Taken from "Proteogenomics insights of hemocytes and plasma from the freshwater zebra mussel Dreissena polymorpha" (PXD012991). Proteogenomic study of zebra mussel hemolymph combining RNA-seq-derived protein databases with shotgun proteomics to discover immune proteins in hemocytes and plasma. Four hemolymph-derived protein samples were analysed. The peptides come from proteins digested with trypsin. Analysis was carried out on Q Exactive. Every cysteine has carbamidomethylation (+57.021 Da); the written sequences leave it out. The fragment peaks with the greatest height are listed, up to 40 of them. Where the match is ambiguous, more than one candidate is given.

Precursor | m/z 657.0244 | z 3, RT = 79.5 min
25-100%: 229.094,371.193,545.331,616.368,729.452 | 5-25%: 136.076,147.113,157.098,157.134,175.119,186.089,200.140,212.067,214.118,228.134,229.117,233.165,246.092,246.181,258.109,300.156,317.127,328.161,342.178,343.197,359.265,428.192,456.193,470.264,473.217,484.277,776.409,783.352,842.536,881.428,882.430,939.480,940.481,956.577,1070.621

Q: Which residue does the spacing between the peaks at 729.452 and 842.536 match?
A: Taking the difference yields 113.084, in agreement with leucine or isoleucine (L/I), residue mass 113.084.

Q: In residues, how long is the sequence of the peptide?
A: The peptide is 19 residues long.

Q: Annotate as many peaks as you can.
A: 147.113 = y1+ +K, 246.181 = y2+ +V, 359.265 = y3+ +L, 545.331 = y5+ +GE, 616.368 = y6+ +A, 729.452 = y7+ +I, 842.536 = y8+ +I, 956.577 = y9+ +N, 1070.621 = y10+ +N, 157.098 = b2+ +GV, 473.217 = b5+ +MNA, 456.193 = b5-NH3+, 783.352 = b8-NH3+, 881.428 = b9-H2O+, 186.089 = internal-NA, 200.140 = internal-NI-CO, 214.118 = internal-VN, 228.134 = internal-NI, 229.094 = internal-NN, 246.092 = internal-MN, 258.109 = internal-AGE, 300.156 = internal-GEL, 317.127 = internal-MNA, 328.161 = internal-VNN, 342.178 = internal-NNI, 371.193 = internal-IAGE

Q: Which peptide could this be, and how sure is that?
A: GVMNAVNNVNNIIAGELVK
Conf.: 0.99